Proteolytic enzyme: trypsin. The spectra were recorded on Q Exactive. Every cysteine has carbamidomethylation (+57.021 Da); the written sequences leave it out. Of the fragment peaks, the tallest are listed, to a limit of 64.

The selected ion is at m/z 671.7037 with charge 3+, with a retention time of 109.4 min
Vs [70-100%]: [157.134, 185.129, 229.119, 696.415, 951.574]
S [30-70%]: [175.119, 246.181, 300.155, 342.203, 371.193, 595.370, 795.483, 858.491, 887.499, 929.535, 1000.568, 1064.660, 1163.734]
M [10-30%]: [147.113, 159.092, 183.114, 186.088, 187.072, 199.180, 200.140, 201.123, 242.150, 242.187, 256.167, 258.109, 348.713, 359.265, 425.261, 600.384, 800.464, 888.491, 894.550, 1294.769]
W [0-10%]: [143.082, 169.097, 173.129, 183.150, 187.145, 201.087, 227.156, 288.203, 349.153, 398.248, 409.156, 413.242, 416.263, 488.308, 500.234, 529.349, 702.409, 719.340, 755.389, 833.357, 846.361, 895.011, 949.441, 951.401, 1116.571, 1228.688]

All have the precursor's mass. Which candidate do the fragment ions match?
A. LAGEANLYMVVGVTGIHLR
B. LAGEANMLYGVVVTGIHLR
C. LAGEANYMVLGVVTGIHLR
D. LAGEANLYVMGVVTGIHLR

Answer: C

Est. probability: 0.99
Peak labels: 175.12 y1, 288.20 y2, 425.26 y3, 595.37 y5, 696.42 y6, 348.71 y6++, 795.48 y7, 398.25 y7++, 894.55 y8, 951.57 y9, 1064.66 y10, 1163.73 y11, 1294.77 y12, 185.13 b2, 242.15 b3, 371.19 b4, 719.34 b7, 949.44 b9, 833.36 b8-NH3, 157.13 a2, 173.13 int VT-CO, 183.11 int VT-H2O, 186.09 int AN, 187.07 int GE, 201.09 int EA, 201.12 int VT, 256.17 int GVV, 258.11 int AGE, 349.15 int ANY, 409.16 int NYM
Apparently also in the isolation window: LDLAAGVDVEIKV, 2+, precursor 671.39. Ions: 229.12 b2, 246.18 y2, 342.20 b3, 359.27 y3, 413.24 b4, 488.31 y4, 702.41 y6, 755.39 b8, 858.49 y8, 929.54 y9, 1000.57 y10